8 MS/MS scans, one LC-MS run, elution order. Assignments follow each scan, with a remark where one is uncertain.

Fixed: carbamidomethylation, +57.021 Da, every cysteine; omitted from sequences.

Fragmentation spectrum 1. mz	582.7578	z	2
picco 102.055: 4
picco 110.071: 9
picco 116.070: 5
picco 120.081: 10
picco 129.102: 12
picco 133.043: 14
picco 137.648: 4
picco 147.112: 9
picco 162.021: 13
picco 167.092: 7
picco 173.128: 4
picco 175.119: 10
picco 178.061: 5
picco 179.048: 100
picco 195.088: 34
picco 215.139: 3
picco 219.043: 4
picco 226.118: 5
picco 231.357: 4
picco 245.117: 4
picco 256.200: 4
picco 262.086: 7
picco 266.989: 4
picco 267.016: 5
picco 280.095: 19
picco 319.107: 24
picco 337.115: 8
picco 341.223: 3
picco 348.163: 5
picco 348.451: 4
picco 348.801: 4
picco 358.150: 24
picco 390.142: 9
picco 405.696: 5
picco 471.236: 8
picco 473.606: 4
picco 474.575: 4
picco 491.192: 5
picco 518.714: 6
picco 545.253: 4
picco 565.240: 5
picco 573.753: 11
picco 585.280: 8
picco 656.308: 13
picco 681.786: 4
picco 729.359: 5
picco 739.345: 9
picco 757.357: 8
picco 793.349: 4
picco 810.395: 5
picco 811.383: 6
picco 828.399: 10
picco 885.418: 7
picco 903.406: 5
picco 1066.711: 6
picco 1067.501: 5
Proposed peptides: {"GHYLNATAGTC": "confident"}
Explained intensity: 66%
Peptide ends: one end was not made by the enzyme
Order taken from the database: G1-H2
Assignments: imm H (110.071), imm C(cam) (133.043), a2 (167.092), y1 (179.048), b2 (195.088), y2-H2O (262.086), y2 (280.095), y3-H2O (319.107), y3 (337.115), b3 (358.150), y4-H2O (390.142), b8-H2O 2+ (405.696), b4 (471.236), y5-H2O (491.192), precursor-H2O 2+ (573.753), b5 (585.280), b6 (656.308), b7-H2O (739.345), b7 (757.357), b8-H2O (810.395), b8-NH3 (811.383), b8 (828.399), b9 (885.418)

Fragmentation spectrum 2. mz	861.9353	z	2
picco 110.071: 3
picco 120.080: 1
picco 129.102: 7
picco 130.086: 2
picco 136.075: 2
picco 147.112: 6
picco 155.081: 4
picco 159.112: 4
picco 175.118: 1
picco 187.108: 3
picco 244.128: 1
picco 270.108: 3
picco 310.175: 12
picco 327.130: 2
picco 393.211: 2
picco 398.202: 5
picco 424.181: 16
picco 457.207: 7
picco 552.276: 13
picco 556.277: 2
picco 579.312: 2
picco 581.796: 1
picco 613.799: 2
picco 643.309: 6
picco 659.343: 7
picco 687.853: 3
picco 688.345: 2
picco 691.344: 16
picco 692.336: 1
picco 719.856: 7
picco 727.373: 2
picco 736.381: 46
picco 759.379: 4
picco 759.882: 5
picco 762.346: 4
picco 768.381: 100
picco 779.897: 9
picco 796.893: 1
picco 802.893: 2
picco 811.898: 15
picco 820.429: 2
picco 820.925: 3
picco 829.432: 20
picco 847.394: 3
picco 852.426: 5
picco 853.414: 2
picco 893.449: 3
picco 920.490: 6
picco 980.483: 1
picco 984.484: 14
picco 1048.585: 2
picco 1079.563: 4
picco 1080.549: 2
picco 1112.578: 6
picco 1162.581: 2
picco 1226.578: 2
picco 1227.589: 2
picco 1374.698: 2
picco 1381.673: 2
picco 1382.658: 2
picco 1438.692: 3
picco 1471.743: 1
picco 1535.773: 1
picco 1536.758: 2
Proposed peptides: {"VSPGPGDKPMISVM(ox)YK via the M+1 peak": "confident"}
Explained intensity: 89%
Order taken from the database: P5-D7, P9-I11
Assignments: y1-H2O (129.102), y1-NH3 (130.086), imm Y (136.075), y1 (147.112), int(PG) (155.081), a2 (159.112), b2 (187.108), int(DK) (244.128), int(PGD) (270.108), y2 (310.175), int(GPGD) (327.130), y3-CH4SO (393.211), int(PGDK) (398.202), int(PGPGD) (424.181), y3 (457.207), int(PGPGDK) (552.276), y4 (556.277), y5-CH4SO (579.312), y5 (643.309), y12-CH4SO 2+ (659.343), y13-CH4SO 2+ (687.853), y12 2+ (691.344), y13 2+ (719.856), y14-CH4SO 2+ (736.381), y14-H2O 2+ (759.379), y14-H2O 2+ 13C (759.882), y14 2+ (768.381), y15-CH4SO 2+ (779.897), y15-H2O 2+ (802.893), y15 2+ (811.898), precursor-CH4SO 2+ (829.432), precursor-H2O 2+ (852.426), y8-CH4SO (920.490), y8 (984.484), y9-CH4SO (1048.585), b11 (1079.563), y9 (1112.578), y13-CH4SO (1374.698), y12 (1381.673), y13 (1438.692)

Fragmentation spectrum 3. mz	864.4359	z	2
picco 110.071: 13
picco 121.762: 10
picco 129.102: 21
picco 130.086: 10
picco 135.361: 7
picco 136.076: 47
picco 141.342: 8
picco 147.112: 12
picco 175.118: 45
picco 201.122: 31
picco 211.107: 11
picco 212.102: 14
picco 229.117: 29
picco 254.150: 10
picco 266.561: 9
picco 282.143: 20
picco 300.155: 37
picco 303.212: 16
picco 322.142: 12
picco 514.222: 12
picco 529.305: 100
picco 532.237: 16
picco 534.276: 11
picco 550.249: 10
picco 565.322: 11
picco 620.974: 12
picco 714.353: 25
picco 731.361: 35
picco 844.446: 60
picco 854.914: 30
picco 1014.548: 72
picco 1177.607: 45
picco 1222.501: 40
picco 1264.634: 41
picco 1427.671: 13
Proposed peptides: {"EVAYSYGILSDPEKR via the M+1 peak": "confident"}
Explained intensity: 75%
Order taken from the database: E1-V2, G7-I8, S10-D11, P12-E13
Assignments: imm Y (136.076), y1 (175.118), a2 (201.122), b2-H2O (211.107), b2 (229.117), b3-H2O (282.143), b3 (300.155), y2 (303.212), y4 (529.305), b5-H2O (532.237), b5 (550.249), y12 2+ (714.353), y6 (731.361), y7 (844.446), precursor-H2O 2+ (854.914), y9 (1014.548), y10 (1177.607), y11 (1264.634)

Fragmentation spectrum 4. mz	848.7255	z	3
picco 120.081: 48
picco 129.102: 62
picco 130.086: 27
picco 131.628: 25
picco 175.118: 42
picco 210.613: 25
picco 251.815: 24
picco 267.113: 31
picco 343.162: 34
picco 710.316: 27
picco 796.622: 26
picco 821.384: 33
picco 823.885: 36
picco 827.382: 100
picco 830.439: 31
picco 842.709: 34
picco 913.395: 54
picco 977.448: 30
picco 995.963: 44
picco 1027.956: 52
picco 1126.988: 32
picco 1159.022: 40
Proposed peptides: {"GGLDFTKDDENVNSQPFM(ox)RW(ox)R": "unlikely"}
Assignments: imm F (120.081), y1 (175.118), b4 (343.162), y5 (827.382), precursor-H2O 3+ (842.709), y14 2+ (913.395), y15 2+ (977.448), y16-CH4SO 2+ (995.963), y16 2+ (1027.956), y18 2+ (1159.022)

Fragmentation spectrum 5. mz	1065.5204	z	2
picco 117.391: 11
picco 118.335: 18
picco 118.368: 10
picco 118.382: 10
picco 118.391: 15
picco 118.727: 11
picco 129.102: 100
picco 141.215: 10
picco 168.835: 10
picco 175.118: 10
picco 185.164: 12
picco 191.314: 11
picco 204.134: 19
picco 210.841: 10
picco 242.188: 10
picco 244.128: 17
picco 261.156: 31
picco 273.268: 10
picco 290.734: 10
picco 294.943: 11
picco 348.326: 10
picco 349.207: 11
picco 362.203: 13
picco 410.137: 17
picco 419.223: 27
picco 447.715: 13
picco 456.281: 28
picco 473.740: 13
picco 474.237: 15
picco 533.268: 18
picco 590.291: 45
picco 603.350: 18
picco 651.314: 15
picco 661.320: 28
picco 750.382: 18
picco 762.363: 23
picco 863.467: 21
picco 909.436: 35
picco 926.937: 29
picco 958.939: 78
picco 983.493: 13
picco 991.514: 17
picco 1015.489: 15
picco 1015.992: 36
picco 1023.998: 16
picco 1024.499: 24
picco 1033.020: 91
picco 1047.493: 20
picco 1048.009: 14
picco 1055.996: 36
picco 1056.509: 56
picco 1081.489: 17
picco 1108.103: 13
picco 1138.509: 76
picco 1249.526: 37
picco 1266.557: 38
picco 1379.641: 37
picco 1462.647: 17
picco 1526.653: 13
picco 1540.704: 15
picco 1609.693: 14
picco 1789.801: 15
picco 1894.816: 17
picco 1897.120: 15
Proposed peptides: {"VIKDFM(ox)IQGGDFTAGNGTGGK via the M+1 peak": "confident"}
Explained intensity: 68%
Order taken from the database: K3-D4, G10-D11, G20-K21
Assignments: y1-H2O (129.102), a2 (185.164), y2 (204.134), int(IK) (242.188), y3-NH3 (244.128), y3 (261.156), y4 (362.203), int(DFM(ox)) (410.137), y5 (419.223), b4 (456.281), y6 (533.268), y7 (590.291), b5 (603.350), y8 (661.320), b6 (750.382), y9 (762.363), b7 (863.467), y10 (909.436), y19-CH4SO 2+ (926.937), y19 2+ (958.939), b8 (991.514), y20 2+ (1015.489), y20 2+ 13C (1015.992), precursor-CH4SO 2+ (1033.020), precursor-NH3 2+ (1056.509), y12 (1081.489), y13 (1138.509), y14-NH3 (1249.526), y14 (1266.557), y15 (1379.641)

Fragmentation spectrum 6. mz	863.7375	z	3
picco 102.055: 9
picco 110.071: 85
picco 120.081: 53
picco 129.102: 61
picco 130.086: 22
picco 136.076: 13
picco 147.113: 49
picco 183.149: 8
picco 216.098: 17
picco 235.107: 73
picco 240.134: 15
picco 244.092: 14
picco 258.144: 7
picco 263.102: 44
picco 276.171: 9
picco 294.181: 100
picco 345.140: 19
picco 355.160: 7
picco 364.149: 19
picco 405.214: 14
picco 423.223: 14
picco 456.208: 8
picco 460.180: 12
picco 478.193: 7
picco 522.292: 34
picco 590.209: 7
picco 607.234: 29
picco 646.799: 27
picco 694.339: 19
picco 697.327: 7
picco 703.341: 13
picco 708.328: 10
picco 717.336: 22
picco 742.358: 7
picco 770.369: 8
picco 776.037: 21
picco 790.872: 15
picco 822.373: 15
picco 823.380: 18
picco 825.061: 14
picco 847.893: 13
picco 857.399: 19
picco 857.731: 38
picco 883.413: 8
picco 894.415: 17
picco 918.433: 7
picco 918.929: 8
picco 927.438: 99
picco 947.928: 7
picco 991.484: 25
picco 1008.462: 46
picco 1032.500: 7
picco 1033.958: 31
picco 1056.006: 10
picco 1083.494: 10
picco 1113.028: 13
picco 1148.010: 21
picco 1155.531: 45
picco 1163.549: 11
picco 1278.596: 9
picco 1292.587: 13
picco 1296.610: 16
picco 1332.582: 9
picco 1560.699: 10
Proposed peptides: {"DFTNEKPISYTHFNAEGDVEFK via the M+1 peak": "confident"}
Explained intensity: 96%
Order taken from the database: P7-I8, G17-D18
Assignments: imm E (102.055), imm H (110.071), imm F (120.081), y1-H2O (129.102), y1-NH3 (130.086), imm Y (136.076), y1 (147.113), int(TN) (216.098), a2 (235.107), int(EK-H2O) (240.134), int(NE) (244.092), int(EK) (258.144), b2 (263.102), y2-H2O (276.171), y2 (294.181), int(TNE) (345.140), b3 (364.149), y3-H2O (405.214), y3 (423.223), b4-H2O (460.180), b4 (478.193), y4 (522.292), b5-NH3 (590.209), b5 (607.234), y11 2+ (646.799), y6 (694.339), y12 2+ (697.327), b12-H2O 2+ (708.328), b12 2+ (717.336), y19 3+ (742.358), y20 3+ (776.037), b13 2+ (790.872), y14 2+ (822.373), y7 (823.380), y21 3+ (825.061), b14 2+ (847.893), precursor-H2O 3+ (857.399), precursor-NH3 3+ (857.731), b15 2+ (883.413), y8 (894.415), y16-H2O 2+ (918.433), y16-NH3 2+ (918.929), y16 2+ (927.438), b16 2+ (947.928), y17 2+ (991.484), y9 (1008.462), b9 (1032.500), b18 2+ (1033.958), y18 2+ (1056.006), b19 2+ (1083.494), y19 2+ (1113.028), b20 2+ (1148.010), y10 (1155.531), y20 2+ (1163.549), b11-H2O (1278.596), y11 (1292.587), b11 (1296.610)

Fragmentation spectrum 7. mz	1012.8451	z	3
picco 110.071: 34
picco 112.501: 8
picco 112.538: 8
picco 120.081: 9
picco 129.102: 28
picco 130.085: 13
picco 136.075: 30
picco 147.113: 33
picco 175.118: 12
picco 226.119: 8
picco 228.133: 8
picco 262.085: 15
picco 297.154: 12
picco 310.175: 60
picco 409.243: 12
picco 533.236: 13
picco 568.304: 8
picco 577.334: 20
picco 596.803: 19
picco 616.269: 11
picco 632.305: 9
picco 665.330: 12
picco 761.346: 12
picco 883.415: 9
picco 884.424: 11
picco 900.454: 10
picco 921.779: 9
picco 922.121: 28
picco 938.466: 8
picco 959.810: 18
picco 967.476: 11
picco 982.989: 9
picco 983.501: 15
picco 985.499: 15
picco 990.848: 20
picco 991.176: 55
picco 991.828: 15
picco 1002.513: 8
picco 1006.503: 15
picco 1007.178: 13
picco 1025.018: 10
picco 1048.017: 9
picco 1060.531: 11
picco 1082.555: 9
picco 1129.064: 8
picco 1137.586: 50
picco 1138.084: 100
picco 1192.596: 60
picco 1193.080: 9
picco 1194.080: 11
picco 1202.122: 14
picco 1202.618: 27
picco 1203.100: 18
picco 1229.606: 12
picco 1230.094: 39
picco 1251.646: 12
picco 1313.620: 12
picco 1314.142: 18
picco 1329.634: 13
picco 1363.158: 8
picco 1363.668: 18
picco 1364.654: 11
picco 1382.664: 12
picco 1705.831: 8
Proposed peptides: {"SAINM(ox)VEPQHLDQLLHPQFENPAVYK via the M+2 peak": "probable"}
Explained intensity: 64%
Order taken from the database: S1-M5, P8-Q9, H10-L15, P17-Q18, F19-N21, P22-A23
Assignments: imm H (110.071), imm F (120.081), y1-H2O (129.102), y1-NH3 (130.085), imm Y (136.075), y1 (147.113), int(PQ) (226.119), int(IN) (228.133), int(NM(ox)) (262.085), y2 (310.175), y3 (409.243), b5 (533.236), b6-CH4SO (568.304), y5 (577.334), y10 2+ (596.803), int(PQFEN) (616.269), b6 (632.305), y11 2+ (665.330), b7 (761.346), y8 (967.476), precursor-NH3 3+ (1006.503), y17 2+ (1025.018), y19-NH3 2+ (1129.064), y19 2+ (1137.586), y19 2+ 13C (1138.084), y10 (1192.596), y20-H2O 2+ (1193.080), y20 2+ (1202.122), y20 2+ 13C (1202.618), b21 2+ (1229.606), y21 2+ (1251.646), b23 2+ (1313.620), y11 (1329.634), b24 2+ (1363.158), b24 2+ 13C (1363.668), b15 (1705.831)

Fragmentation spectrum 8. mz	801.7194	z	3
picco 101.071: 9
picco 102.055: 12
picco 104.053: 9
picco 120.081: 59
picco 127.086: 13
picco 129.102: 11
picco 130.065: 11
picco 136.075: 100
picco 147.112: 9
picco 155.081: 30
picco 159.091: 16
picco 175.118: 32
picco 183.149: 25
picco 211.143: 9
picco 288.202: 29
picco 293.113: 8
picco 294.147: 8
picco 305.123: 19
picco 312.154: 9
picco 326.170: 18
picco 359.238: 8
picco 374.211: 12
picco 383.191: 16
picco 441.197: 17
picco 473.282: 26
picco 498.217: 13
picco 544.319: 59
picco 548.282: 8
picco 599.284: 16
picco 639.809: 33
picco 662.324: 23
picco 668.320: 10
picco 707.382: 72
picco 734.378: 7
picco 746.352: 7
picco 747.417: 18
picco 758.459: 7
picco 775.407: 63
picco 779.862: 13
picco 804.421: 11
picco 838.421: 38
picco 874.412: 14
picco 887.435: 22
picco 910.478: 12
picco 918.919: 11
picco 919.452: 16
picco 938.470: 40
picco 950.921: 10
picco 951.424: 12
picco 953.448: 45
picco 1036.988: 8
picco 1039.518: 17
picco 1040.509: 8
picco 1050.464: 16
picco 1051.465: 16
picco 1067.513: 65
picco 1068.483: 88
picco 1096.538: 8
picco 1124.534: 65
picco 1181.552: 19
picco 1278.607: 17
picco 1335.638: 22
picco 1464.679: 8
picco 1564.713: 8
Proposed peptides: {"YRVENLYEGPLDDMYANAIR via the M+1 peak": "confident"}
Explained intensity: 77%
Order taken from the database: Y1-E4
Assignments: imm E (102.055), imm M (104.053), int(GP-CO) (127.086), imm Y (136.075), int(GP) (155.081), y1 (175.118), int(PL-CO) (183.149), int(PL) (211.143), y2 (288.202), int(YE) (293.113), int(PLD) (326.170), y3 (359.238), int(GPLD) (383.191), int(PLDD) (441.197), y4 (473.282), y5 (544.319), b4 (548.282), y11 2+ (639.809), b5 (662.324), y12 2+ (668.320), y6 (707.382), a6 (747.417), b6 (775.407), y7 (838.421), a7 (910.478), b7 (938.470), y8 (953.448), a8 (1039.518), y9-H2O (1050.464), y9-H2O 13C (1051.465), b8 (1067.513), y9 (1068.483), a9 (1096.538), b9 (1124.534), y10 (1181.552), y11 (1278.607), y12 (1335.638), y13 (1464.679), b13 (1564.713)

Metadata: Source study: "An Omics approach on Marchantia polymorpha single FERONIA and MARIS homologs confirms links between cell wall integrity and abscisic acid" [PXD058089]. The sample was obtained from Marchantia polymorpha. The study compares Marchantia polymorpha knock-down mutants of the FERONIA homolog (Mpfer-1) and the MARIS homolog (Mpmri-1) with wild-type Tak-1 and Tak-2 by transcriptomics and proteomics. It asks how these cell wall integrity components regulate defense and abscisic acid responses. Conditions of this sample: run type: fraction series; material: thallus with rhizoids; pooled conditions: Tak-1, Tak-2, Mpfer-1, Mpmri-1; extract: strong cation exchange fractionation; fraction: SCX fraction 8. Enzymatic digestion was performed using trypsin. MS/MS on Q Exactive Plus, fragmentation by HCD.